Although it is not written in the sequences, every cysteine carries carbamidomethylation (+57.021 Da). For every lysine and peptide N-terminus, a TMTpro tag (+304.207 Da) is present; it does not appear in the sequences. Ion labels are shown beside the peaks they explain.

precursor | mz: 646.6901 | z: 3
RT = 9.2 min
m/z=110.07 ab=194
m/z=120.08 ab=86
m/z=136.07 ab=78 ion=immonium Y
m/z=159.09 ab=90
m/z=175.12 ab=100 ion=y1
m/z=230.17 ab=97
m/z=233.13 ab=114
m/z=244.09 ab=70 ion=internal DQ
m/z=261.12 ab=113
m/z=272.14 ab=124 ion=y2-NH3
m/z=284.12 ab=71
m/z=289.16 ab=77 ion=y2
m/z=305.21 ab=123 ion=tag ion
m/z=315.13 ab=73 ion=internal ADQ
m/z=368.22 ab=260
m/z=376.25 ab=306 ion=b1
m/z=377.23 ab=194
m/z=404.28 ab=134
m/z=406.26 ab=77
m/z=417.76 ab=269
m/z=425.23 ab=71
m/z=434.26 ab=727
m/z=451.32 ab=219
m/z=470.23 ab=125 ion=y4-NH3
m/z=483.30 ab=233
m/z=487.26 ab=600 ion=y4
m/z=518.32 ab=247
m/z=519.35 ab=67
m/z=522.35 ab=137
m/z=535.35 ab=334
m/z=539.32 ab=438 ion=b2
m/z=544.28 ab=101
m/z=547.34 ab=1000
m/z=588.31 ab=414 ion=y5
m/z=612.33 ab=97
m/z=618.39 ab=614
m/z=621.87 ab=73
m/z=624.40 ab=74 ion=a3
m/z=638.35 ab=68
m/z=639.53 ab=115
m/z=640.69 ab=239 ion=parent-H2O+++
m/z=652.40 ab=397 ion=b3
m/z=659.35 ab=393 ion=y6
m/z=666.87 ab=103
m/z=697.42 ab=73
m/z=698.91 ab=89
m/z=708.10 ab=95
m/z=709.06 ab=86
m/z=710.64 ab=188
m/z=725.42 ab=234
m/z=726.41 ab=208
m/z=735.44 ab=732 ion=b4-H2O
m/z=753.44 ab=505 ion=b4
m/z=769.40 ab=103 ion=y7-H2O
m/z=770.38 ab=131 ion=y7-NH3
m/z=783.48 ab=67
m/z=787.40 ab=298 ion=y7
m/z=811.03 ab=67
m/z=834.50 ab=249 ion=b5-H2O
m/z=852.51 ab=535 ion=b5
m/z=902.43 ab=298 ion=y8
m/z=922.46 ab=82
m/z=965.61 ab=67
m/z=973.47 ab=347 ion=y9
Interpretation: AYLTVLADQATPTNR
Match confidence: 99%
PTMs: only the fixed ones
Elemental formula: C79[13C]7H141N21[15N]2O27
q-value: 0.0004
Organism: Homo sapiens
Measured neutral mass: 1937.048 Da
Order not shown by the fragments: P12-T13

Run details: Species: Homo sapiens. Sample conditions: run type: fraction series; material: spinal cord tissue; extract: high-pH reversed-phase peptide fraction; fraction: 05. Digested with trypsin. The fragmentation method was HCD, and the measurements were made on Orbitrap Astral.